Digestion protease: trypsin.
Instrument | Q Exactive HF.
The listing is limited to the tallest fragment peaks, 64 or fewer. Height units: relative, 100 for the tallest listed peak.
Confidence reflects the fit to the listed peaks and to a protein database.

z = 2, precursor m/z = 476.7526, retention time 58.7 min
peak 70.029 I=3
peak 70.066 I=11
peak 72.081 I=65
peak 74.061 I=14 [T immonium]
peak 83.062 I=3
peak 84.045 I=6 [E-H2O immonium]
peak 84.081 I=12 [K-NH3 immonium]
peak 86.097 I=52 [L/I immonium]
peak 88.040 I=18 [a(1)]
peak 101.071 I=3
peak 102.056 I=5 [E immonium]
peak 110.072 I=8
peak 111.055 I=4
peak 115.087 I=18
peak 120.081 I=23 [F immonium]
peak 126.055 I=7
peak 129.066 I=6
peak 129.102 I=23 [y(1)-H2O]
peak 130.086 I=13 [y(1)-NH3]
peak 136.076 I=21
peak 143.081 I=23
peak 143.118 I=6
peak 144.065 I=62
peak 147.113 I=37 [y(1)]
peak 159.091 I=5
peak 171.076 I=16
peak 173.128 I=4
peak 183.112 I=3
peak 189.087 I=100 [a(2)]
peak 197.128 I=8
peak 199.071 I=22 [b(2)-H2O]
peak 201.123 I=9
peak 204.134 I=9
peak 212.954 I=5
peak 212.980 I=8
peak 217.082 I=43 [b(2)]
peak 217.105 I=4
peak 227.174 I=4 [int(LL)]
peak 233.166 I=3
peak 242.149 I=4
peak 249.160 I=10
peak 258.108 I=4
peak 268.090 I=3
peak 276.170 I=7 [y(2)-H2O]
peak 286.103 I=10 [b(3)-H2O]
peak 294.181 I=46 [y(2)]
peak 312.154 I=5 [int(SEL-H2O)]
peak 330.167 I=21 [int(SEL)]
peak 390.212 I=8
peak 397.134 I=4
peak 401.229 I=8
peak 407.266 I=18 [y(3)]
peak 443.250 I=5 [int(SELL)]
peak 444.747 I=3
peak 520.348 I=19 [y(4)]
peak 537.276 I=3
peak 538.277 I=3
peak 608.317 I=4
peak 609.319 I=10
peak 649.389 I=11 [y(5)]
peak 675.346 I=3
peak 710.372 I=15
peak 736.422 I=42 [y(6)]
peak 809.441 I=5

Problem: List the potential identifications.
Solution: DTSELLFK
Conf.: almost certain